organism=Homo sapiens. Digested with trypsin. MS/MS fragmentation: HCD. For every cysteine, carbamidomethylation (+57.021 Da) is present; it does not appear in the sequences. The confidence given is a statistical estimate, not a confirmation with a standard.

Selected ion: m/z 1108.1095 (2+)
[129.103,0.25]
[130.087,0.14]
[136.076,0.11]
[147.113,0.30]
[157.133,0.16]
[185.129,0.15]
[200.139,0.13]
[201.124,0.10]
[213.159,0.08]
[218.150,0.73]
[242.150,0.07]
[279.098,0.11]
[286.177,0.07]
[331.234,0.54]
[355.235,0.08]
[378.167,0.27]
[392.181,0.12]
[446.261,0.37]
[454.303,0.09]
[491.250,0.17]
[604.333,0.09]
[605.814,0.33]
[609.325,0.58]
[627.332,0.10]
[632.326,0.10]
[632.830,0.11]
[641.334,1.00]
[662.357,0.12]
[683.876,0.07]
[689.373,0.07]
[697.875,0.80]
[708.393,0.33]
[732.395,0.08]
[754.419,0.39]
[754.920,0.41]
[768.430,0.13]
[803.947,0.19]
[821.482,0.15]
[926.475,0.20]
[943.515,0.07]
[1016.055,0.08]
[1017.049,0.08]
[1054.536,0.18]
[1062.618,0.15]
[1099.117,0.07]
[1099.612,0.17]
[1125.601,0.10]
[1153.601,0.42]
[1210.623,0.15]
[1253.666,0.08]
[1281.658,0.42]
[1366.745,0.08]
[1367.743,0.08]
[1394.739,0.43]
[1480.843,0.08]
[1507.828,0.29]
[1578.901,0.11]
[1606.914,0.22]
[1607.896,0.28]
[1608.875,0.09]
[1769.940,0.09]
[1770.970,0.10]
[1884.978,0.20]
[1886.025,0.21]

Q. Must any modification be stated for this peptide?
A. None to report.

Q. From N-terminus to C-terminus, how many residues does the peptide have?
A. Its length is 21 residues.

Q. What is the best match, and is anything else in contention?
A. AITSAYYRGAVGALLVYDIAK (99%)

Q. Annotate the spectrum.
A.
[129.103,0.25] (y1-H2O)
[130.087,0.14] (y1-NH3)
[136.076,0.11] (Y immonium)
[147.113,0.30] (y1)
[157.133,0.16] (a2)
[185.129,0.15] (b2)
[200.139,0.13] (y2-H2O)
[201.124,0.10] (y2-NH3)
[213.159,0.08] (int LV)
[218.150,0.73] (y2)
[242.150,0.07] (int GAL)
[279.098,0.11] (int YD)
[286.177,0.07] (b3)
[331.234,0.54] (y3)
[355.235,0.08] (int GALL)
[378.167,0.27] (int VYD)
[392.181,0.12] (int YDI)
[446.261,0.37] (y4)
[454.303,0.09] (?)
[491.250,0.17] (int LVYD)
[604.333,0.09] (?)
[605.814,0.33] (b12(2+))
[609.325,0.58] (y5)
[627.332,0.10] (?)
[632.326,0.10] (b13-H2O(2+))
[632.830,0.11] (b13-H2O(2+) isotope)
[641.334,1.00] (b13(2+))
[662.357,0.12] (?)
[683.876,0.07] (?)
[689.373,0.07] (?)
[697.875,0.80] (b14(2+))
[708.393,0.33] (y6)
[732.395,0.08] (?)
[754.419,0.39] (b15(2+))
[754.920,0.41] (b15(2+) isotope)
[768.430,0.13] (?)
[803.947,0.19] (b16(2+))
[821.482,0.15] (y7)
[926.475,0.20] (b8)
[943.515,0.07] (?)
[1016.055,0.08] (y19(2+))
[1017.049,0.08] (?)
[1054.536,0.18] (b10)
[1062.618,0.15] (y10)
[1099.117,0.07] (?)
[1099.612,0.17] (?)
[1125.601,0.10] (a11)
[1153.601,0.42] (b11)
[1210.623,0.15] (b12)
[1253.666,0.08] (a13)
[1281.658,0.42] (b13)
[1366.745,0.08] (a14)
[1367.743,0.08] (a14 isotope)
[1394.739,0.43] (b14)
[1480.843,0.08] (?)
[1507.828,0.29] (b15)
[1578.901,0.11] (?)
[1606.914,0.22] (?)
[1607.896,0.28] (?)
[1608.875,0.09] (?)
[1769.940,0.09] (?)
[1770.970,0.10] (?)
[1884.978,0.20] (b18)
[1886.025,0.21] (?)

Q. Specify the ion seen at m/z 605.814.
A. The peak at m/z 605.814 is assigned to b12(2+), which represents the first 12 residues (AITSAYYRGAVG), charge 2+.

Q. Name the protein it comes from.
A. Ras-related protein Rab-11B (RAB11B, Q15907), residues 75 to 95 (other genes whose proteins hold it: 1).